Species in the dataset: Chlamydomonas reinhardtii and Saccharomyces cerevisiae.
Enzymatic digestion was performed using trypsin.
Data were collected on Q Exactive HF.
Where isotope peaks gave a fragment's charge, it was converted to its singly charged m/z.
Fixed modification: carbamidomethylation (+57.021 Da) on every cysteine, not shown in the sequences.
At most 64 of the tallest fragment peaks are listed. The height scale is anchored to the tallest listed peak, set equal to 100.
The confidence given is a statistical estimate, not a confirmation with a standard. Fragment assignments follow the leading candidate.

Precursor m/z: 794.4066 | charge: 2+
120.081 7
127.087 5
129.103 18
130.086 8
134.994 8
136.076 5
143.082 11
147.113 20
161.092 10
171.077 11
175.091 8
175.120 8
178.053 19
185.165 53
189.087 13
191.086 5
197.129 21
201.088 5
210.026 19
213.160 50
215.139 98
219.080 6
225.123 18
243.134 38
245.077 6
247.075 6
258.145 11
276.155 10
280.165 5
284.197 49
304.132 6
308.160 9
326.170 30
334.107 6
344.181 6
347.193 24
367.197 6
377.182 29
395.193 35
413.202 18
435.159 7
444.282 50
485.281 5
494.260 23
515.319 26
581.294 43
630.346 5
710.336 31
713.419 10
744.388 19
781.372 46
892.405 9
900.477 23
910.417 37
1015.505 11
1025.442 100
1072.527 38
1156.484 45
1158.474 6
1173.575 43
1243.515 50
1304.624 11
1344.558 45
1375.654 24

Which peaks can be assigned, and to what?
129.10 (y1-H2O), 130.09 (y1-NH3), 147.11 (y1), 185.17 (a2), 213.16 (b2), 284.20 (b3), 304.13 (internal AMT), 444.28 (y4), 515.32 (y5), 630.35 (y6), 744.39 (y7), 900.48 (y9), 1015.51 (y10), 1072.53 (y11), 1173.58 (y12), 1304.62 (y13), 1375.65 (y14)

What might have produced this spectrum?
LVAMTGDGVNDAPSLK
Match probability: 0.99

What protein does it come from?
Plasma membrane ATPase 1 (PMA1, P05030, Saccharomyces cerevisiae), residues 628 to 643 (other genes whose proteins hold it: 1).